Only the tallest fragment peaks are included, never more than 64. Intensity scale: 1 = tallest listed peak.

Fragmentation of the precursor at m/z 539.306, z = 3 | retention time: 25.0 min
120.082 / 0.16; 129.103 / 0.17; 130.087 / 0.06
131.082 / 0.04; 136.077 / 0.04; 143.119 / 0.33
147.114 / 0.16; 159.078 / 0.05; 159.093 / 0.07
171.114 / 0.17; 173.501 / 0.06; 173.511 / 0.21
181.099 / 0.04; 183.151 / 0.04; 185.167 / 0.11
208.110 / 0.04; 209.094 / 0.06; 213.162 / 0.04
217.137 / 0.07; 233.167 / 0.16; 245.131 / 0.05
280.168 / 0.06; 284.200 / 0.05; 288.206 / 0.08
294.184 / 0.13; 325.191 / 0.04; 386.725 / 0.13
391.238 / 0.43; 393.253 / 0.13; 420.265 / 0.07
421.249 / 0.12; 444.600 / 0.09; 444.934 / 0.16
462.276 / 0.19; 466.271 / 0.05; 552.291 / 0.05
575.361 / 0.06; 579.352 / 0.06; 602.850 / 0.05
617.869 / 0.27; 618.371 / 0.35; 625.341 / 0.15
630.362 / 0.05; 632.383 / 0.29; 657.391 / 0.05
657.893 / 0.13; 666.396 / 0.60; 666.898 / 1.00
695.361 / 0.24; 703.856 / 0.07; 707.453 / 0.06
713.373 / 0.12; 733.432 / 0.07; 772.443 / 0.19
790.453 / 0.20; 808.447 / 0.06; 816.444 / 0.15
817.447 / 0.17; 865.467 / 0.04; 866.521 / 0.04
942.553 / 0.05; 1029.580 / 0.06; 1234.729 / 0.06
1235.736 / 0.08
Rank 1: QPVIMSGLGTGLAPFK
Assignment confidence: 99%
Mods: none | Molecular formula: C74H122N18O20S | Calculated monoisotopic mass: 1614.8803 Da | Explained intensity: 37% | Residues whose order the peaks leave open: Q1-V3, I4-G7
Peak assignments: 120.08 [imm. F] | 129.10 [y1-H2O] | 130.09 [y1-NH3] | 147.11 [y1] | 208.11 [b2-H2O] | 209.09 [b2-NH3] | 294.18 [y2] | 325.19 [b3] | 386.73 [y8-H2O 2+] | 391.24 [y3] | 420.27 [b4-H2O] | 421.25 [b4-NH3] | 462.28 [y4] | 552.29 [b5-NH3] | 575.36 [y5] | 632.38 [y6] | 695.36 [b7-H2O] | 713.37 [b7] | 733.43 [y7] | 772.44 [y8-H2O] | 790.45 [y8] | 808.45 [b8-H2O] | 865.47 [b9-H2O] | 942.55 [y10-H2O] | 1029.58 [y11-H2O]

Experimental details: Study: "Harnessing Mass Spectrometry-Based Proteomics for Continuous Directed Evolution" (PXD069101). The sample was obtained from Saccharomyces cerevisiae. Conditions of this sample: method: nano C18 LC, Orbitrap Fusion DDA, label-free. Peptides were produced with trypsin as the protease. Fragmentation used: HCD.